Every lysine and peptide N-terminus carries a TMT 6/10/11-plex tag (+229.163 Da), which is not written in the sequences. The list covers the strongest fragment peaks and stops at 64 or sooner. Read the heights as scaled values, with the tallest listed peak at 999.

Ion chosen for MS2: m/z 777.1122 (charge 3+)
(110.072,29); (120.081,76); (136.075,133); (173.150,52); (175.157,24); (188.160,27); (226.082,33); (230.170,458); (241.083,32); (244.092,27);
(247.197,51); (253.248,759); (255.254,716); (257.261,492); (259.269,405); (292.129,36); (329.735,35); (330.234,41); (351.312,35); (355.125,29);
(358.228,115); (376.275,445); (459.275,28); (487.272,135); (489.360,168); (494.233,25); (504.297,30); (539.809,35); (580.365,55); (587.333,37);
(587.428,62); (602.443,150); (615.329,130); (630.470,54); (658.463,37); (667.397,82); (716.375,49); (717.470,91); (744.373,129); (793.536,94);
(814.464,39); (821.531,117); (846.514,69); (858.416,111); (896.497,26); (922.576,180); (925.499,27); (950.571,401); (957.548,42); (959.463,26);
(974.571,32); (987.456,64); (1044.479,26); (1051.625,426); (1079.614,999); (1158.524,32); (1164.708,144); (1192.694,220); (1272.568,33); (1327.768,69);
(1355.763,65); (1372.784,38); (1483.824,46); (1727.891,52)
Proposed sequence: KAYEEIYQEDLIK [high]
Formula: C99[13C]12H176N19[15N]3O31
Calculated monoisotopic mass: 2328.3185 Da
Precursor error: -1.6 ppm
Bond coverage: 12 of 12
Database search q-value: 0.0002
Neutral mass: 2328.315 Da
Labelled peaks: [(136.075, "Y immonium"), (230.170, "intact tag"), (329.735, "b2^2"), (376.275, "y1"), (489.360, "y2"), (587.428, "b1"), (602.443, "y3"), (630.470, "a2"), (658.463, "b2"), (717.470, "y4"), (793.536, "a3"), (821.531, "b3"), (846.514, "y5"), (922.576, "a4"), (950.571, "b4"), (957.548, "y6-NH3"), (974.571, "y6"), (1051.625, "a5"), (1079.614, "b5"), (1164.708, "a6"), (1192.694, "b6"), (1327.768, "a7"), (1355.763, "b7"), (1483.824, "b8"), (1727.891, "b10")]

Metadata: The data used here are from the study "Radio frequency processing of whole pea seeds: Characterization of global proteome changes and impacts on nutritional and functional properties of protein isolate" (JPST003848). This one is from Lathyrus oleraceus subsp. oleraceus. Proteins were proteolysed with trypsin. For these measurements the instrument was Q Exactive.